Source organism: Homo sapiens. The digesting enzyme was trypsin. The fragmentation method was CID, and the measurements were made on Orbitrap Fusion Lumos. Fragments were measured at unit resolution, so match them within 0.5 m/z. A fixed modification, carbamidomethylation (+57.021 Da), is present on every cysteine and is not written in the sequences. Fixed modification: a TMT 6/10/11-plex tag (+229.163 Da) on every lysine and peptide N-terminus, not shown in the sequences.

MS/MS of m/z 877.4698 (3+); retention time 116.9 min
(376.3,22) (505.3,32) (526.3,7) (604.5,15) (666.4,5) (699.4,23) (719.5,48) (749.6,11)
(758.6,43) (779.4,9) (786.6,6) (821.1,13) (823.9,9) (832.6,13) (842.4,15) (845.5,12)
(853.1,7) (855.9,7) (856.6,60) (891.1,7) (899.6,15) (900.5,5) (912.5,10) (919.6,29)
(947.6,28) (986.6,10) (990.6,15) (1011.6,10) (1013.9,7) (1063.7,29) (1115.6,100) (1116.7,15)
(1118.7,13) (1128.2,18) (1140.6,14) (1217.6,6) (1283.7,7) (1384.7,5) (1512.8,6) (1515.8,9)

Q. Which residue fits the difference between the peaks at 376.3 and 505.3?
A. A gap of 129.0 fits glutamate (E), residue mass 129.0.

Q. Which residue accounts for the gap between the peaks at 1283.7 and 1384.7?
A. Observed 101.0, residue mass 101.0, matched to threonine (T).

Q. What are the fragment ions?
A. 376.3 = y1, 505.3 = y2, 604.5 = y3, 699.4 = b5, 719.5 = y4, 749.6 = y12-18^2+, 758.6 = y12^2+, 786.6 = b6, 821.1 = b14^2+, 832.6 = y5, 856.6 = b15^2+, 891.1 = b16-18^2+, 899.6 = b7, 900.5 = b7 isotope, 919.6 = y6, 947.6 = b17-18^2+, 986.6 = b8, 990.6 = y7, 1013.9 = b18^2+, 1063.7 = b19^2+, 1115.6 = b9, 1116.7 = b9 isotope, 1118.7 = y8, 1128.2 = b20^2+, 1283.7 = b11, 1384.7 = b12, 1512.8 = b13, 1515.8 = y12

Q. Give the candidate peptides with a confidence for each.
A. DSPAVSLSEPATQQASLDVEK - 0.99

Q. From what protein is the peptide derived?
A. Genetic suppressor element 1 (GSE1, Q14687), residues 912 to 932.

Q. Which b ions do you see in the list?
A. b5, b6, b7, b8, b9, b11, b12, b13, b14, b15, b18, b19 and b20.